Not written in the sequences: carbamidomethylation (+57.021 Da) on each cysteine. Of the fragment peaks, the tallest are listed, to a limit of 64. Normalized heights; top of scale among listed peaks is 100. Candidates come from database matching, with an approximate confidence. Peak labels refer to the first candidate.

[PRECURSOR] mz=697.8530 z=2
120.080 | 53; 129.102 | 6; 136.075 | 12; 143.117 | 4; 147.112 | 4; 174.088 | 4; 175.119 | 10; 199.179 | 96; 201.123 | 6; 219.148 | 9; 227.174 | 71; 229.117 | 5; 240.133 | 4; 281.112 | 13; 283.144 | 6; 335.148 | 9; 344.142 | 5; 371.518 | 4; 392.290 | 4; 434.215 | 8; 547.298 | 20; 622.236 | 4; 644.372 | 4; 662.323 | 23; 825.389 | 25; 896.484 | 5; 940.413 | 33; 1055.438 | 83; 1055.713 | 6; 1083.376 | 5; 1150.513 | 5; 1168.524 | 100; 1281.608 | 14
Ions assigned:
y1 175.119
y2 335.148
y3 434.215
y4 547.298
y5 662.323
y6 825.389
y7 940.413
y8 1055.438
y9 1168.524
y10 1281.608
b2 227.174
y9-18 1150.513
a2 199.179
int(ID-28) 201.123
int(ID) 229.117
int(IDD) 344.142
immonium Y 136.075
Sequence: ILIDDYDLVCR, 0.99
Elemental formula: C61H99N15O20S | Monoisotopic mass: 1393.6912 Da | Intensity explained: 80% | Bonds covered: 10 of 10 | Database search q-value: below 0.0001 | Stretches of unproven order: none

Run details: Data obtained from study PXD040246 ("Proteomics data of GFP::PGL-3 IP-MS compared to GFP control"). Sampled organism(s): Caenorhabditis elegans. The sample: material: embryos; treatment: heat stress (26 °C); extract: GFP-Trap immunoprecipitation. For digestion, trypsin was used. These are HCD spectra acquired on Orbitrap Exploris 480.